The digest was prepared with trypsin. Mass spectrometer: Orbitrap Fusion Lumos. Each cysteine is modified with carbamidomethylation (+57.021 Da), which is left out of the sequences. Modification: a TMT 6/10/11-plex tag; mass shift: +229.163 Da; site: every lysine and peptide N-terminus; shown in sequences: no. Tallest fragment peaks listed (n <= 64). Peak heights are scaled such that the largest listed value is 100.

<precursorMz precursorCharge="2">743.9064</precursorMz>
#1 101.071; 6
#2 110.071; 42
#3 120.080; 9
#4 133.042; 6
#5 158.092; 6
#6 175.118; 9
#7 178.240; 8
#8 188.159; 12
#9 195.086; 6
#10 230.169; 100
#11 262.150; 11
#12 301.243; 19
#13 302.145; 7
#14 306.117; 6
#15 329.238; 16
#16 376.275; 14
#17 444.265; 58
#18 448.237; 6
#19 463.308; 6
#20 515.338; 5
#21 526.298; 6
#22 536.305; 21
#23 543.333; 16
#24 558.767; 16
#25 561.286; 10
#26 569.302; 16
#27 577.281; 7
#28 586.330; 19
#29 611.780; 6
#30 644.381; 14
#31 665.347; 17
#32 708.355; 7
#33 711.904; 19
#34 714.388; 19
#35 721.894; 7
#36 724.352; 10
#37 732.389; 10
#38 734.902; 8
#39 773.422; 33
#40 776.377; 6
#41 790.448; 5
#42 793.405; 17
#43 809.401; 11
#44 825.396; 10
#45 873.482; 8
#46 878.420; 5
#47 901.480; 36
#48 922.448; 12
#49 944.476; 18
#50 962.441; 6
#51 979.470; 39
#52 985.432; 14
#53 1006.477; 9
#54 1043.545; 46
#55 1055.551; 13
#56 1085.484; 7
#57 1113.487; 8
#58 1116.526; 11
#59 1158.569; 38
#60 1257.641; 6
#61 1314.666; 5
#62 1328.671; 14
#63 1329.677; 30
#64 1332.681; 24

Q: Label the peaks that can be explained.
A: {"imm(Q)": 101.071, "y1-NH3": 158.092, "y1": 175.118, "tag ion": 230.169, "a1": 301.243, "y3-NH3": 302.145, "b1": 329.238, "b2": 444.265, "a3": 515.338, "b3": 543.333, "y6-NH3": 569.302, "y6": 586.330, "b4": 644.381, "y7": 714.388, "p-H2O++": 734.902, "b5": 773.422, "a6": 873.482, "b6": 901.480, "y9": 944.476, "y10": 1043.545, "b8": 1055.551, "y11": 1158.569}

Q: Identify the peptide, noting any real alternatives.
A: VDVTEQPGLSGR 99%

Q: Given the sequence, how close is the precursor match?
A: The calculated m/z is 743.9068, so the error is -0.5 ppm.

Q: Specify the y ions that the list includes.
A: y1, y6, y7, y9, y10 and y11.